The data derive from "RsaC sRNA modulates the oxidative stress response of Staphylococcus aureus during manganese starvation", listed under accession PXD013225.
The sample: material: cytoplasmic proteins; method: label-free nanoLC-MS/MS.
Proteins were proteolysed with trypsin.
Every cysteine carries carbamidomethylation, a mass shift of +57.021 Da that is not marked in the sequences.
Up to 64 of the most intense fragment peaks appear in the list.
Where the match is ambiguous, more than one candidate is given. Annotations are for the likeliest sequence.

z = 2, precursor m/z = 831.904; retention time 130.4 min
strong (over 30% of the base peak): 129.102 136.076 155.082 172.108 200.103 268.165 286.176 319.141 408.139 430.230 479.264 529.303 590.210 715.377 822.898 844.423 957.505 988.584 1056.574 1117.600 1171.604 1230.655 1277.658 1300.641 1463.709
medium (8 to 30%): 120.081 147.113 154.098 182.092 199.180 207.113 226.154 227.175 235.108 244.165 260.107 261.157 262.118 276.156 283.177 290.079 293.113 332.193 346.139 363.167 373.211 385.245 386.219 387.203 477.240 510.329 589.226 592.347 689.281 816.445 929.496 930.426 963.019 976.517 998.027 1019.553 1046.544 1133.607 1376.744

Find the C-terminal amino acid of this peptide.
E, glutamate.

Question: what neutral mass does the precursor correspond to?
By the relation M = (m/z − 1.00728) × 2, M is 1661.793 Da.

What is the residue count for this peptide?
Peptide length = 14 residues.

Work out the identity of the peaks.
136.076 immonium Y | 155.082 int GP | 172.108 a(2) | 182.092 b(2)-H2O | 200.103 b(2) | 207.113 int AY-CO | 226.154 int PK | 235.108 int AY | 276.156 y(2) | 283.177 int GPK | 293.113 int YE | 346.139 b(3)-NH3 | 363.167 b(3) | 373.211 y(3) | 408.139 int YED | 430.230 y(4) | 529.303 y(5) | 589.226 b(5)-H2O | 590.210 b(5)-NH3 | 689.281 b(6)-NH3 | 715.377 y(6) | 822.898 parent-H2O²⁺ | 844.423 y(7) | 930.426 b(8)-H2O | 957.505 y(8) | 1056.574 y(9) | 1171.604 y(10) | 1300.641 y(11) | 1463.709 y(12)

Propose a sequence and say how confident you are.
1. QAYEDVIEWVGPKE (99%)

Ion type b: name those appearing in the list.
b2 and b3.

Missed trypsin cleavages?
It contains 1, located after K13.